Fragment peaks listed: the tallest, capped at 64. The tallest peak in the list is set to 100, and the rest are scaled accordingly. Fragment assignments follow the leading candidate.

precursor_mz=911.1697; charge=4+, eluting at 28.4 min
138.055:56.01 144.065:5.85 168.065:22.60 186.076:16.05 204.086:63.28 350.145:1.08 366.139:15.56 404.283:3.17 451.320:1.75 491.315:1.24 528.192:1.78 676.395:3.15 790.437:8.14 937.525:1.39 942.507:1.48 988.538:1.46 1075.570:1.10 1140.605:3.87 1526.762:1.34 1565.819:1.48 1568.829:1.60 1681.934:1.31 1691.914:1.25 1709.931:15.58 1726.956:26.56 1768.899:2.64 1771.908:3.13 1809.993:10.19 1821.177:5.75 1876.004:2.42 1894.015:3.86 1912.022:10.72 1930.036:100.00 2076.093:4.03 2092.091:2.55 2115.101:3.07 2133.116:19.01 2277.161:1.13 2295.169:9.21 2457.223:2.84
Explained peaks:
- 138.055: oxonium HexNAc fragment
- 144.065: oxonium HexNAc fragment
- 168.065: oxonium HexNAc-2H2O
- 186.076: oxonium HexNAc-H2O
- 204.086: oxonium HexNAc
- 366.139: oxonium HexHexNAc
- 404.283: b1
- 451.320: y1
- 491.315: b2
- 528.192: oxonium Hex2HexNAc
- 676.395: b4
- 790.437: b5
- 937.525: y6
- 988.538: b7
- 1075.570: b8
- 1726.956: Y0
- 1930.036: Y1
- 2076.093: Y1+Fuc
- 2133.116: Y2
- 2295.169: Y3
- 2457.223: Y4
Match: [TMTpro]-VSGQNPTSSNK[TMTpro] with an N-glycan of about 1915 Da, composition not settled
Confidence: fairly high
Neutral mass: 3640.650 Da

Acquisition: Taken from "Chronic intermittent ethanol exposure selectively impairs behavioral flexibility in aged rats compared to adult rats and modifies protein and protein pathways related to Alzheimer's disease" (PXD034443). The origin of the sample is Rattus norvegicus. Sample conditions: material: hippocampus; time: aged (70 weeks old at start); tmt mix: ethanol gavage and water gavage rats; fraction: 1. Enzymatic digestion was performed using trypsin. The peptides were measured on Q Exactive HF.